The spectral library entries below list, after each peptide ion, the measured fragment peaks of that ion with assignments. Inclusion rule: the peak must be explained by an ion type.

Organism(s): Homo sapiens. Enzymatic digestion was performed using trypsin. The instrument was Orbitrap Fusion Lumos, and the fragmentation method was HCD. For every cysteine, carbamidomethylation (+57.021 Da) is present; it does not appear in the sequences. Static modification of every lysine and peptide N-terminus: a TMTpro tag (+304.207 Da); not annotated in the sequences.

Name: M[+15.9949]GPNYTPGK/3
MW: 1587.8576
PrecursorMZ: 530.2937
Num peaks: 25
136.076 38 Imm-Y
155.081 3 internal-GP
212.103 6 internal-PN
237.123 3 internal-YT-CO
265.118 4 internal-YT
269.124 6 internal-GPN
303.201 42 y3++
305.214 5 cleaved tag
353.725 2 y4++
445.273 7 b2-CH4SO
451.320 15 y1
452.250 22 b1
508.342 45 y2
509.272 30 b2
605.394 100 y3
656.369 15 b4-CH4SO
692.373 2 a4
706.442 5 y4
720.367 48 b4
819.432 6 b5-CH4SO
855.435 6 a5
883.430 9 b5
920.480 4 b6-CH4SO
956.483 2 a6
984.478 4 b6
Certainty: 99%

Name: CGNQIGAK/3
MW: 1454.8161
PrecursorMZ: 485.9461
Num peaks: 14
172.072 12 internal-GN
305.214 11 cleaved tag
437.250 3 a1
451.320 34 y1
465.245 43 b1
522.267 16 b2
522.357 16 y2
579.378 100 y3
608.316 6 a3
636.309 39 b3
692.462 9 y4
736.373 14 a4
747.342 6 b4-NH3
764.367 51 b4
Certainty: 99%

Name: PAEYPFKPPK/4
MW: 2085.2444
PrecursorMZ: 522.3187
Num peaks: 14
120.081 4 Imm-F
274.690 11 y2++
305.214 20 cleaved tag
323.217 22 y3++
451.320 31 y1
539.367 26 y4++
548.373 43 y2
612.902 14 y5++
627.414 3 y3-H2O
645.426 100 y3
661.428 79 y6++
677.431 32 internal-PFK
721.420 9 b7++
765.410 13 b4
Certainty: 99%

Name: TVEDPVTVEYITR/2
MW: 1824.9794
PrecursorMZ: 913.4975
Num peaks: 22
175.119 12 y1
259.140 4 y2-NH3
276.167 3 y2
305.214 8 cleaved tag
378.267 3 a1
406.263 21 b1
505.331 8 b2
552.314 17 y4
634.374 10 b3
681.357 4 y5
749.400 58 b4
881.470 3 y7
945.522 6 b6
1028.560 4 b7-H2O
1046.572 3 b7
1047.572 4 b7 13C
1060.575 3 y9-NH3
1077.593 100 y9
1192.619 6 y10
1274.683 3 b9
1321.663 4 y11
1420.731 7 y12
Certainty: 99%